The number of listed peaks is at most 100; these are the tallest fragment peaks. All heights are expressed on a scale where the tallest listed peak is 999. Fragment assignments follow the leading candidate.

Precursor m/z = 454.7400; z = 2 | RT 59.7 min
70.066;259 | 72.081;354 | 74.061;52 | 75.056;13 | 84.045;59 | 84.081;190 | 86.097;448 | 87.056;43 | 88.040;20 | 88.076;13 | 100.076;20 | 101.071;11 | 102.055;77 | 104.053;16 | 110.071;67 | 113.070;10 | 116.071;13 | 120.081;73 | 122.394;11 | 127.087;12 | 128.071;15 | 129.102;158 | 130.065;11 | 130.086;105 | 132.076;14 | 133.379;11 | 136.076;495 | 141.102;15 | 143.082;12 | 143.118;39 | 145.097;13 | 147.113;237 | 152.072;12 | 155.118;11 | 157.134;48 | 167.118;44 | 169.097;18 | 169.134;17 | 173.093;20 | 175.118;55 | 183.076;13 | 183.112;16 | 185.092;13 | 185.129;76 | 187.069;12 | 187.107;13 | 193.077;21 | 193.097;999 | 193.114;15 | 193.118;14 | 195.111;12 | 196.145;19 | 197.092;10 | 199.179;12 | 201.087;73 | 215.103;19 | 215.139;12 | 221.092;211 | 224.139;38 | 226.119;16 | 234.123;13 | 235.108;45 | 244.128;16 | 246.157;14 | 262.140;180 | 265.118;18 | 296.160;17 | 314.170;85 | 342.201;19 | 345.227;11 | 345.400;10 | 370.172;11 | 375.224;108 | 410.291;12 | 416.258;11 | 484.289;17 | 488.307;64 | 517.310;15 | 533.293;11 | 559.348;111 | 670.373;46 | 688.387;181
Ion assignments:
* 147.113 = y1 +K
* 262.140 = y2 +D
* 375.224 = y3 +L
* 488.307 = y4 +L
* 559.348 = y5 +A
* 688.387 = y6 +E
* 221.092 = b2 +GY
* 129.102 = y1-H2O
* 130.086 = y1-NH3
* 244.128 = y2-H2O
* 670.373 = y6-H2O
* 193.097 = a2
* 157.134 = int. AL-CO
* 173.093 = int. EA-CO
* 183.076 = int. EA-H2O
* 185.129 = int. AL
* 201.087 = int. EA
* 296.160 = int. EAL-H2O
* 314.170 = int. EAL
* 342.201 = int. LLD
* 84.045 = imm. E-H2O
* 84.081 = imm. K-NH3
* 86.097 = imm. L/I
* 88.040 = imm. D
* 102.055 = imm. E
* 136.076 = imm. Y
Call: GYEALLDK [very high]
Chemical formula: C41H65N9O14 | Precursor mass error: +0.4 ppm | Intensity explained: 71% | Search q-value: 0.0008 | From protein: Albumin (LOC751979, A0A674HGM4) | Taxon: Taeniopygia guttata | Order taken from the database: G1-Y2

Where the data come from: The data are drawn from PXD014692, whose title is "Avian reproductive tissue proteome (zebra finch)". Source species: Taeniopygia guttata. Recorded for this sample: run type: fraction series; extract: RIPA buffer protein extract, SDS-PAGE in-gel tryptic digest. Protease used: trypsin. Acquisition: HCD on Q Exactive.